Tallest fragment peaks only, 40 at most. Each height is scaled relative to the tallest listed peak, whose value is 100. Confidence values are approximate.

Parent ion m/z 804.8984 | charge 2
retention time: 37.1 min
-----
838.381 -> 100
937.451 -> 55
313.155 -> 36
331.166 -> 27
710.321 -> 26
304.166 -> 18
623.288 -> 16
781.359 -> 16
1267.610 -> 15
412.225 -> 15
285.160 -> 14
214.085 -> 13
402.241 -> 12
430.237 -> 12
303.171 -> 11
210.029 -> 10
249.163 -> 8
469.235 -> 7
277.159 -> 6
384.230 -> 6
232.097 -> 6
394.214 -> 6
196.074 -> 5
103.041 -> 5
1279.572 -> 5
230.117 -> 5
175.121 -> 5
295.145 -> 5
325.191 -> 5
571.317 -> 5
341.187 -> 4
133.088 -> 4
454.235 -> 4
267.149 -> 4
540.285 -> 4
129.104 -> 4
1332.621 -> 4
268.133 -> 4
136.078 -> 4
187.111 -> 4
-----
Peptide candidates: {"YLMEEQSITTHEK": "tentative, 60%", "anything else": "tentative, 40%"}
Neutral mass: 1607.782 Da
What each peak is: 249.163 (a2), 277.159 (b2), 1332.621 (y11), 136.078 (Imm-Y)

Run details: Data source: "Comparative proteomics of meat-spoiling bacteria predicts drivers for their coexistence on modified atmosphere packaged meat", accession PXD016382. Sample details: material: bacterial cells; medium: meat simulation medium; time: exponential growth phase. Proteolytic enzyme: trypsin. The measurements used Q Exactive HF-X as the mass spectrometer and HCD for fragmentation.